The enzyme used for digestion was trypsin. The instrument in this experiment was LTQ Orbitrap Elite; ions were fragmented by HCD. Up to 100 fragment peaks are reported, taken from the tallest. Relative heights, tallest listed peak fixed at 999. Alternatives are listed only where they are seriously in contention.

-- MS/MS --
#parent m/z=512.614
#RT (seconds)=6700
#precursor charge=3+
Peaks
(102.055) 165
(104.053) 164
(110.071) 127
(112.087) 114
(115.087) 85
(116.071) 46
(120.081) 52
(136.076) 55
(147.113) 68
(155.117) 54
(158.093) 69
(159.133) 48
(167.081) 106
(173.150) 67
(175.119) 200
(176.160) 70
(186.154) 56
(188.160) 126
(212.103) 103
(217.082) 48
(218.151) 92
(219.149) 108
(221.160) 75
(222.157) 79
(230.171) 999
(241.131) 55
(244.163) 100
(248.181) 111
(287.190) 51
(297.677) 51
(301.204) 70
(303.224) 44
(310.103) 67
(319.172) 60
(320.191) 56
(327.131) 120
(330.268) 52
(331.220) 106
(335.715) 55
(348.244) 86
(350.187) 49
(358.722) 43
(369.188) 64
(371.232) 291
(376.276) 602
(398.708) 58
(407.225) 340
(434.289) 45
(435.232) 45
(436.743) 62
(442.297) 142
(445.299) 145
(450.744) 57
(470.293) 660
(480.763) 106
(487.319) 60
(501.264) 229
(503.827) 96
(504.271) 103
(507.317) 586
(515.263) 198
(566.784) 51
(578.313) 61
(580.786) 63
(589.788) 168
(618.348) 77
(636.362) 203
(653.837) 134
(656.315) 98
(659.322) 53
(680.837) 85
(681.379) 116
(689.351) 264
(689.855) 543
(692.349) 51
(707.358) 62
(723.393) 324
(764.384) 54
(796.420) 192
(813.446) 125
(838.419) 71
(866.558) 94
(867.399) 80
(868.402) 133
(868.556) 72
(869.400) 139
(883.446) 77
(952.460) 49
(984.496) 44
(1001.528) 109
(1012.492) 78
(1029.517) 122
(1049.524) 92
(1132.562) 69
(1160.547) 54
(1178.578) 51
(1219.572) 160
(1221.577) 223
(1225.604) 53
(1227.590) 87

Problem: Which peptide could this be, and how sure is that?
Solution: [+229.1629]-TRPNDSEMK[+229.1629]
Match confidence: 99%
Other contenders: none

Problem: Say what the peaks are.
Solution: {"376.276": "y1", "507.317": "y2", "636.362": "y3", "723.393": "y4", "838.419": "y5", "952.460": "y6", "1049.524": "y7", "331.220": "b1", "487.319": "b2", "244.163": "b2^2", "813.446": "b5", "407.225": "b5^2", "450.744": "b6^2", "1029.517": "b7", "515.263": "b7^2", "1160.547": "b8", "580.786": "b8^2", "618.348": "y3-H2O", "470.293": "b2-NH3", "796.420": "b5-NH3", "398.708": "b5-NH3^2", "883.446": "b6-NH3", "1012.492": "b7-NH3", "303.224": "a1", "1001.528": "a7", "1132.562": "a8", "327.131": "internal-PND", "102.055": "imm E", "104.053": "imm M", "112.087": "imm R-NH3", "230.171": "whole tag"}

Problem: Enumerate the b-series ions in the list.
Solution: b1, b2, b5, b6, b7 and b8.

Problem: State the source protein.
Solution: Myb-binding protein 1A (Mybbp1a, Q7TPV4), residues 61 to 69.

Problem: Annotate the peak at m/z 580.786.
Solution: That peak, m/z 580.786, is b8^2: the first 8 residues (TRPNDSEM), charge 2+.

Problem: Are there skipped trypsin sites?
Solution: No, none.